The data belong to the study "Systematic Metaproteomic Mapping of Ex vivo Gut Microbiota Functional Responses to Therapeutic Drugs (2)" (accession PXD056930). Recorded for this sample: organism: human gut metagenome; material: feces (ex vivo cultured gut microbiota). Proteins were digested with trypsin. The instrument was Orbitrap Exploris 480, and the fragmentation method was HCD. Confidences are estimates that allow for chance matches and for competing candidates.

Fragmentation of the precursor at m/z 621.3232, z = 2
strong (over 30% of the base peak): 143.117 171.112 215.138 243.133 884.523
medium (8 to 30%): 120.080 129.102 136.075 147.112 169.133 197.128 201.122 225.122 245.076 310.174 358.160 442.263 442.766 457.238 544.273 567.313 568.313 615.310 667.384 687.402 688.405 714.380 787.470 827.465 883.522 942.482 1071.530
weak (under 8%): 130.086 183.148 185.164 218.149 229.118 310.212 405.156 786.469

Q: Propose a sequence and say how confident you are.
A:
- AVEDLVASFYK (confidence 99%)

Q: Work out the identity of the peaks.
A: 143.117 is a2; 171.112 is b2; 615.310 is y5; 1071.530 is y9; 120.080 is imm(F); 129.102 is y1-H2O; 147.112 is y1; 136.075 is imm(Y); 714.380 is y6; 544.273 is y4; 310.174 is y2; 942.482 is y8; 457.238 is y3; 358.160 is int EDL; 201.122 is int VE-CO; 245.076 is int ED; 827.465 is y7; 130.086 is y1-NH3; 229.118 is int VE

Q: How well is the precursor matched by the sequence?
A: The theoretical m/z is 621.3243, which gives an error of -1.7 ppm.